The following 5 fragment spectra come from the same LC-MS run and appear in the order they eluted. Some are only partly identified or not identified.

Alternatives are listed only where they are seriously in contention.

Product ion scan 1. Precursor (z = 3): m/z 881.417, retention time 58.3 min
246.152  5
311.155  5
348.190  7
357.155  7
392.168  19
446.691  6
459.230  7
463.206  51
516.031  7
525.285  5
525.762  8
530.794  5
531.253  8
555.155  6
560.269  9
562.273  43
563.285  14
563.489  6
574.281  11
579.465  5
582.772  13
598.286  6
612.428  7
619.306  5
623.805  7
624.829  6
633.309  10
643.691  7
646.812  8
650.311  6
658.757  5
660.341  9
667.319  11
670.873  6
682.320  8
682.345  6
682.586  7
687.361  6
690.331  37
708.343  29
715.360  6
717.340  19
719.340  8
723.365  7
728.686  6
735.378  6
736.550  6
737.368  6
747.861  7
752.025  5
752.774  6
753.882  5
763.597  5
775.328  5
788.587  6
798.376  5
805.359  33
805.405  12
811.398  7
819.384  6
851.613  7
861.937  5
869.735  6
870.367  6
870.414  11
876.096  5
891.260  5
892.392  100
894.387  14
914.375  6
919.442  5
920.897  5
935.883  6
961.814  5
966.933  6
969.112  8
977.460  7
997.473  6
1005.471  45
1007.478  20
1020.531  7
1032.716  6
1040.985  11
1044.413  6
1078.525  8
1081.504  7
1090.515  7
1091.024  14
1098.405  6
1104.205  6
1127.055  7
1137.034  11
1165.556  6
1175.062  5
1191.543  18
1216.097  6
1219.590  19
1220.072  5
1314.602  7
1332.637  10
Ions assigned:
y3: 392.17
y4: 463.21
y5: 562.27
y6: 633.31
y7: 690.33
y8: 805.36
y9: 892.39
y9^2+: 446.69
y10: 1005.47
y11: 1191.54
y12^2+: 646.81
b10^2+: 582.77
b14^2+: 819.38
b16^2+: 919.44
b19^2+: 1040.99
b20^2+: 1090.52
b5-NH3: 660.34
b11-NH3^2+: 623.81
b12-H2O: 1332.64
b12-NH3^2+: 667.32
b13-H2O^2+: 717.34
b20-H2O^2+: 1081.50
b20^2+ M+1: 1091.02
Matches:
  [Carbamidomethyl]-YSQKIGDDLSVSTWLSDGAVAGC[Carbamidomethyl]R: 30%
Neutral mass: 2641.229 Da

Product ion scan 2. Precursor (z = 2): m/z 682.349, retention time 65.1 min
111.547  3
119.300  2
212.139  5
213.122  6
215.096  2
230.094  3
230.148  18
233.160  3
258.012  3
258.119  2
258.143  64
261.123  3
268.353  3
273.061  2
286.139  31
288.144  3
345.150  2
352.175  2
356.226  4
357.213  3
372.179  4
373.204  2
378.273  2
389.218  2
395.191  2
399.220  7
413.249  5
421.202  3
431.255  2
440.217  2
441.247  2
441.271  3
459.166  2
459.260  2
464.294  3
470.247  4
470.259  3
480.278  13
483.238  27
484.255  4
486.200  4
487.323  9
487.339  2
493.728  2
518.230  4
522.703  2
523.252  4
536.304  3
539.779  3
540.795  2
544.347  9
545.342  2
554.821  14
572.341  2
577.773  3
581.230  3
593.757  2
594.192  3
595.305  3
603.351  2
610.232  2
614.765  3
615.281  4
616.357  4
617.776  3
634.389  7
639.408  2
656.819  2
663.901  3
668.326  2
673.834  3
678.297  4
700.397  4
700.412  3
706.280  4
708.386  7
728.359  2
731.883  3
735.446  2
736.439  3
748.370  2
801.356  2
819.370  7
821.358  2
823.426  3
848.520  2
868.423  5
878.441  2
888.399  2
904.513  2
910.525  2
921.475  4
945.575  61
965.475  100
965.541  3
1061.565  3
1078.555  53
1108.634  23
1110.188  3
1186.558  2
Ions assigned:
y4: 480.28
y5: 595.31
y6: 708.39
y7: 868.42
y8: 965.48
y8^2+: 483.24
y9: 1078.56
y9^2+: 539.78
b2: 286.14
b3: 399.22
a2: 258.14
precursor-NH3^2+: 673.83
int ILPC[Carbamidomethyl]: 484.26
int PC[Carbamidomethyl]LD: 486.20
int PC[Carbamidomethyl]LDGY: 706.28
Matches:
  [Carbamidomethyl]-DILPC[Carbamidomethyl]LDGYLK: 65%
  D[Carbamidomethyl]ILPC[Carbamidomethyl]LDGYLK: 5%
Neutral mass: 1362.683 Da

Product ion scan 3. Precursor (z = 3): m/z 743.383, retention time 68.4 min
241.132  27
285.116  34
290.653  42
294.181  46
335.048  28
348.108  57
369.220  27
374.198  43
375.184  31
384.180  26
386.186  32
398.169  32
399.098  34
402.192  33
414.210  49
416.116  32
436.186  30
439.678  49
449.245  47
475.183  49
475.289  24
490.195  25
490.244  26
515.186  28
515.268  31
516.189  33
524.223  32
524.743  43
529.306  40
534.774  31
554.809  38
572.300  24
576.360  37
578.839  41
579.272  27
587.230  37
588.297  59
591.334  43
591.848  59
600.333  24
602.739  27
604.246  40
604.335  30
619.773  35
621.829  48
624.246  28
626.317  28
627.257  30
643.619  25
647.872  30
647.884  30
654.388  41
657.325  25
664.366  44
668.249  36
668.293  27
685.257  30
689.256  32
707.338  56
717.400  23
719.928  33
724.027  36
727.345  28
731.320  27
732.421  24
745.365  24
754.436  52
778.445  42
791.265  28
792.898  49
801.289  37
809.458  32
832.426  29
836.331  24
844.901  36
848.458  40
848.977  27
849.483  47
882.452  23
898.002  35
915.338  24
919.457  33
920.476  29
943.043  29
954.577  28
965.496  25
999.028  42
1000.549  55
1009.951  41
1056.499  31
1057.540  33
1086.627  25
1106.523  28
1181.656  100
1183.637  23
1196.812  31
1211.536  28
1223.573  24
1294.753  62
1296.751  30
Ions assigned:
y5: 745.37
y9: 1181.66
y9^2+: 591.33
y10: 1294.75
y10^2+: 647.88
y12^2+: 754.44
y14^2+: 848.46
y15^2+: 898.00
y17^2+: 999.03
y5-H2O: 727.35
b4-H2O: 416.12
b5-H2O: 515.19
Matches:
  AC[Carbamidomethyl]DSVTSNVLPLLLEQFH[Carbamidomethyl]K: 30%
  AC[Carbamidomethyl]DSVTSNVLPLLLE[Carbamidomethyl]QFHK: 10%
Neutral mass: 2227.127 Da

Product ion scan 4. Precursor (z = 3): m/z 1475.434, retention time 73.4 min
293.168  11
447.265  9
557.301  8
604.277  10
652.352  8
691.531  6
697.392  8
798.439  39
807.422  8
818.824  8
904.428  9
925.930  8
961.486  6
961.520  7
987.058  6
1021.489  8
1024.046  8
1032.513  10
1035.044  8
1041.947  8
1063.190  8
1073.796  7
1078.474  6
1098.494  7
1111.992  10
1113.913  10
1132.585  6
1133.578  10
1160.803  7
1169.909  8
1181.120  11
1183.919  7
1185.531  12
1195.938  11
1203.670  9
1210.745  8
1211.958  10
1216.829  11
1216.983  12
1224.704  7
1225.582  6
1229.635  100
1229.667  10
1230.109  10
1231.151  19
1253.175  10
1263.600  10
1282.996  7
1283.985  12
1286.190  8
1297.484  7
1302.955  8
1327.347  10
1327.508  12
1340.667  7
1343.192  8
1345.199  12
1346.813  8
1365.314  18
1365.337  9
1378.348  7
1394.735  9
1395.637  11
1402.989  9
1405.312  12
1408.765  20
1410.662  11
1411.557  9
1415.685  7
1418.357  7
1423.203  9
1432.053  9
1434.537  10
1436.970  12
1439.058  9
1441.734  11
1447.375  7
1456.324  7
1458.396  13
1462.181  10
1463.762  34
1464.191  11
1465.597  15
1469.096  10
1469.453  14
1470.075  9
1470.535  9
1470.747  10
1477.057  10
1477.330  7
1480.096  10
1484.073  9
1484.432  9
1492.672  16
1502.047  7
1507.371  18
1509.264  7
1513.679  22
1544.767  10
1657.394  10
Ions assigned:
y8: 961.52
y17^2+: 1032.51
y19^2+: 1132.59
y20^2+: 1181.12
y21^2+: 1229.64
y22^2+: 1286.19
y23^2+: 1343.19
b5: 557.30
b7: 798.44
b13: 1408.77
precursor-H2O^3+: 1469.10
precursor-NH3^3+: 1469.45
Matches:
  ELSVQLQPTDALLC[Carbamidomethyl]VANLPPSLTQQQFEELVRPFGSLER with an M+1 precursor: 85%
Formula: C196H316N52O62S | Calculated mass: 4422.2893 Da | Cleavages seen: 10 of 38 | Neutral mass: 4423.280 Da (M+1 peak) | Stretches of unproven order: E1-Q5, L6-Q7, P8-L13, C14-A16, S21-L22, T23-V31, R32-R39

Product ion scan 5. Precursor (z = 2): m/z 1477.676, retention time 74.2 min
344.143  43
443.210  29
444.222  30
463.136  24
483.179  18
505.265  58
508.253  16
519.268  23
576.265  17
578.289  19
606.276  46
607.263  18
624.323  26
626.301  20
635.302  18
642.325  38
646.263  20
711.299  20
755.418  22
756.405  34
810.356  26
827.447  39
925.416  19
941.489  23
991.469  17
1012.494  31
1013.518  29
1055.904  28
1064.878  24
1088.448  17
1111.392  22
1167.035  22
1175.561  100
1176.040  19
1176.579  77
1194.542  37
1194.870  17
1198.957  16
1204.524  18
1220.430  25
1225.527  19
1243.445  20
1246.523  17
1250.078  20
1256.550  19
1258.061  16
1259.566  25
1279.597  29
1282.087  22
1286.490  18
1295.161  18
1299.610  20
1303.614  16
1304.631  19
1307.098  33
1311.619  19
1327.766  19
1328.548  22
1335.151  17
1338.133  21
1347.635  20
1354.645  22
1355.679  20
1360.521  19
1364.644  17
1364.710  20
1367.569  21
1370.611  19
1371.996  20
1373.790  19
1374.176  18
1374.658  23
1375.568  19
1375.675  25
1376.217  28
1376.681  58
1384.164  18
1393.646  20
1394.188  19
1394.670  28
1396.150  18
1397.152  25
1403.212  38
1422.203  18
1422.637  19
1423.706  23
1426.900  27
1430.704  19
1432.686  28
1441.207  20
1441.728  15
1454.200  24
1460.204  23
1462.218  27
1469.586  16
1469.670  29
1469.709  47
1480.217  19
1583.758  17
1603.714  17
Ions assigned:
y4: 505.27
y5: 642.33
y6: 755.42
y8: 941.49
y9: 1012.49
y10: 1175.56
y11: 1303.61
y12: 1374.66
y21^2+: 1256.55
y23^2+: 1370.61
b3: 344.14
b4: 443.21
b5: 606.28
b7: 810.36
b9: 1088.45
b21^2+: 1225.53
y5-H2O: 624.32
y13-H2O: 1469.71
y16-NH3^2+: 925.42
int YGFD: 483.18
Matches:
  DVEVYGFDYDYTLAQYADALHPEIF: 99%
Formula: C139H188N28O44 | Calculated mass: 2953.3334 Da | Cleavages seen: 14 of 24 | Neutral mass: 2953.337 Da | Peptide ends: one end was not made by the enzyme | Stretches of unproven order: D1-V2, G6-F7, D8-Y9, D10-L13, D18-A19, P22-F25

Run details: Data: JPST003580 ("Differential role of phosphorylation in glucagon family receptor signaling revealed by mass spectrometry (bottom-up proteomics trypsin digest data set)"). The biological source of the sample is Homo sapiens. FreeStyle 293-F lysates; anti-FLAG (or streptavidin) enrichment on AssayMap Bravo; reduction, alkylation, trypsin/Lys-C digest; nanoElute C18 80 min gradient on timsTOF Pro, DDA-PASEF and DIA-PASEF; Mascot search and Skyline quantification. Experimental condition: strain: FreeStyle 293-F; material: cells; treatment: glucagon (1-29); dose: 1 µM; time: 10 min. Digestion was done with trypsin.